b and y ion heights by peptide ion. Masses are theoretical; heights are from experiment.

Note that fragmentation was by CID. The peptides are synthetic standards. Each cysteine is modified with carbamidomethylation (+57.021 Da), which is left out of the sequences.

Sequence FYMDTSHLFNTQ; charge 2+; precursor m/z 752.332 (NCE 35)
248.124 : 19.0 y2; 311.139 : 21.0 b2; 362.167 : 19.0 y3
442.180 : 2.0 b3; 474.233 : 3.0 y8(2+); 509.235 : 10.0 y4
531.746 : 3.0 y9(2+); 557.206 : 12.0 b4; 597.266 : 12.0 y10(2+)
622.320 : 10.0 y5; 628.774 : 5.0 b10(2+); 658.254 : 8.0 b5
678.798 : 12.0 y11(2+); 679.298 : 36.0 b11(2+); 745.286 : 2.0 b6
759.378 : 1.0 y6; 846.410 : 8.0 y7; 882.345 : 12.0 b7
947.458 : 12.0 y8; 995.429 : 24.0 b8; 1062.485 : 17.0 y9
1142.498 : 100.0 b9; 1193.526 : 26.0 y10; 1256.541 : 48.0 b10
1356.589 : 3.0 y11; 1357.588 : 42.0 b11

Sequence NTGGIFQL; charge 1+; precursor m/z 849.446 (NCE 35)
260.160 : 4.9 y2; 330.141 : 14.8 b4; 407.229 : 44.3 y3
443.225 : 49.2 b5; 520.313 : 6.6 y4; 577.334 : 6.6 y5
590.293 : 52.4 b6; 634.356 : 42.6 y6; 718.352 : 100.0 b7
735.404 : 24.6 y7

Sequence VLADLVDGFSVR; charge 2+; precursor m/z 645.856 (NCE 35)
274.187 : 8.0 y2; 284.197 : 6.0 b3; 361.219 : 41.0 y3
399.224 : 20.0 b4; 446.748 : 2.0 y8(2+); 508.288 : 14.0 y4
512.308 : 41.0 b5; 565.309 : 51.0 y5; 611.376 : 46.0 b6
680.336 : 100.0 y6; 726.403 : 27.0 b7; 779.405 : 90.0 y7
783.425 : 8.0 b8; 892.489 : 27.0 y8; 930.493 : 31.0 b9
1007.516 : 33.0 y9; 1017.525 : 9.0 b10; 1116.594 : 5.0 b11

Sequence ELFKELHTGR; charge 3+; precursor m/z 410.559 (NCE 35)
235.627 : 12.5 y4(2+); 292.169 : 100.0 y5(2+); 333.188 : 37.5 y3
420.738 : 12.5 y7(2+); 494.272 : 100.0 y8(2+); 647.340 : 12.5 b5

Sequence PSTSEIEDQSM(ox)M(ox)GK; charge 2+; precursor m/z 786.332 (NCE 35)
286.140 : 5.0 b3; 351.170 : 15.0 y3; 373.172 : 18.3 b4
414.665 : 5.0 y7(2+); 479.186 : 3.3 y8(2+); 498.205 : 16.7 y4
502.214 : 35.0 b5; 535.728 : 1.7 y9(2+); 585.237 : 36.7 y5
600.250 : 5.0 y10(2+); 615.298 : 33.3 b6; 643.766 : 5.0 y11(2+)
694.289 : 36.7 y12(2+); 713.296 : 76.7 y6; 737.805 : 20.0 y13(2+)
744.341 : 38.3 b7; 828.323 : 73.3 y7; 859.368 : 86.7 b8
957.365 : 100.0 y8; 987.427 : 13.3 b9; 1070.449 : 88.3 y9
1074.459 : 3.3 b10; 1199.492 : 21.7 y10; 1221.494 : 5.0 b11
1286.524 : 11.7 y11; 1368.529 : 5.0 b12; 1387.572 : 5.0 y12
1425.551 : 3.3 b13; 1474.604 : 6.7 y13

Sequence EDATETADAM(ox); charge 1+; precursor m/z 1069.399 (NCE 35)
417.162 : 2.3 b4; 423.154 : 5.8 y4; 524.202 : 25.6 y5
647.252 : 12.8 b6; 653.245 : 8.1 y6; 718.289 : 20.9 b7
754.292 : 22.1 y7; 825.329 : 9.3 y8; 833.316 : 80.2 b8
904.353 : 100.0 b9; 940.356 : 2.3 y9

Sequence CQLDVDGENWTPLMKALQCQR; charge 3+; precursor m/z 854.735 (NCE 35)
289.096 : 9.0 b2; 402.181 : 7.0 b3; 452.245 : 2.0 y7(2+)
463.208 : 2.0 y3; 517.208 : 7.0 b4; 591.267 : 4.0 y4
616.276 : 9.0 b5; 622.834 : 17.0 y10(2+); 673.358 : 9.0 y11(2+)
704.351 : 6.0 y5; 731.303 : 7.0 b6; 766.397 : 9.0 y12(2+)
775.388 : 6.0 y6; 788.324 : 9.0 b7; 823.419 : 19.0 y13(2+)
887.940 : 5.0 y14(2+); 894.408 : 1.0 b15(2+); 903.483 : 3.0 y7
916.451 : 46.0 y15(2+); 929.927 : 2.0 b16(2+); 973.964 : 100.0 y16(2+)
986.469 : 3.0 b17(2+); 1023.498 : 49.0 y17(2+); 1031.410 : 3.0 b9
1034.523 : 4.0 y8; 1050.498 : 3.0 b18(2+); 1081.012 : 77.0 y18(2+)
1130.513 : 2.0 b19(2+); 1137.554 : 95.0 y19(2+); 1147.607 : 2.0 y9
1194.543 : 3.0 b20(2+); 1201.583 : 2.0 y20(2+); 1217.489 : 2.0 b10
1244.660 : 7.0 y10; 1318.537 : 2.0 b11; 1345.708 : 2.0 y11
1415.590 : 1.0 b12

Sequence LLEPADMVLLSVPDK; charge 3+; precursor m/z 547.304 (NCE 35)
227.175 : 22.0 b2; 262.140 : 1.0 y2; 329.692 : 1.0 y6(2+)
356.218 : 15.0 b3; 359.193 : 21.0 y3; 386.234 : 6.0 y7(2+)
458.261 : 4.0 y4; 501.289 : 4.0 y9(2+); 524.308 : 4.0 b5
639.335 : 5.0 b6; 642.847 : 64.0 y12(2+); 658.377 : 41.0 y6
707.368 : 100.0 y13(2+); 763.910 : 9.0 y14(2+); 770.375 : 24.0 b7
771.461 : 37.0 y7; 869.444 : 34.0 b8; 870.529 : 20.0 y8
982.528 : 5.0 b9

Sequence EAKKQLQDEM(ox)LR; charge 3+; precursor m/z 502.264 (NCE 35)
340.158 : 11.1 y5(2+); 435.238 : 22.2 y3; 460.729 : 11.1 y7(2+)
471.256 : 11.1 b8(2+); 564.281 : 66.7 y4; 588.806 : 55.6 y9(2+)
652.853 : 22.2 y10(2+); 679.308 : 100.0 y5; 807.367 : 22.2 y6

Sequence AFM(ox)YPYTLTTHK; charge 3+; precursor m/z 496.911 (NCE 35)
219.113 : 11.0 b2; 284.172 : 1.0 y2; 300.179 : 2.0 y5(2+)
350.703 : 2.0 y6(2+); 366.148 : 5.0 b3; 385.219 : 1.0 y3
480.761 : 6.0 y8(2+); 486.267 : 6.0 y4; 529.212 : 2.0 b4
562.293 : 35.0 y9(2+); 599.351 : 4.0 y5; 626.264 : 4.0 b5
635.810 : 100.0 y10(2+); 700.399 : 5.0 y6; 709.345 : 5.0 y11(2+)
789.328 : 2.0 b6; 890.375 : 1.0 b7; 960.515 : 7.0 y8